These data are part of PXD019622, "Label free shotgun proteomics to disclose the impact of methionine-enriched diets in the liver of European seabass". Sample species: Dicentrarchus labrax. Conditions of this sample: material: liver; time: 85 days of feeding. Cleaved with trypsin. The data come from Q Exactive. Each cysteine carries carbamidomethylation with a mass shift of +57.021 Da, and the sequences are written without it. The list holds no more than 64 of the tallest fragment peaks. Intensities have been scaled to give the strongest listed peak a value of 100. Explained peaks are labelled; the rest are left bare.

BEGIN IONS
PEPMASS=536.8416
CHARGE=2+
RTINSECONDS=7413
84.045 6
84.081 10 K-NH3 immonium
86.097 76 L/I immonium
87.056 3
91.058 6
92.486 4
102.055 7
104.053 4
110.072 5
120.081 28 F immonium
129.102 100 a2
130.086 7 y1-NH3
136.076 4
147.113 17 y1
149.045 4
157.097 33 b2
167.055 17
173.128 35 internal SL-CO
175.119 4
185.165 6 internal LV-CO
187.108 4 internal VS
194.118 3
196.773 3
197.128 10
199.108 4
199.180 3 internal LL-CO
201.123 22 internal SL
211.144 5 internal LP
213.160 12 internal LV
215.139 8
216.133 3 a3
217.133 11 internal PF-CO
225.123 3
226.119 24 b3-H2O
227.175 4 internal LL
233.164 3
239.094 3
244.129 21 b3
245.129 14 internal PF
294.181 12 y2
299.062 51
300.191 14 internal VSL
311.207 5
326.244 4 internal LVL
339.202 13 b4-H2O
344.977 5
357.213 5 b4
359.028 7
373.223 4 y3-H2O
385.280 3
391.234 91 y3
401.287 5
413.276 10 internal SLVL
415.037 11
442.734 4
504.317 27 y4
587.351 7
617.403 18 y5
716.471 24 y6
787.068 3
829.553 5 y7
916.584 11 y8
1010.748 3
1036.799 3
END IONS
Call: GVSLVLLPFK
Match probability: 99%
Runners-up: none close
Chemical formula: C53H89N11O12
Bonds covered: 8 of 9
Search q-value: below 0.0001
Precursor neutral mass: 1071.669 Da
Stretches of unproven order: G1-V2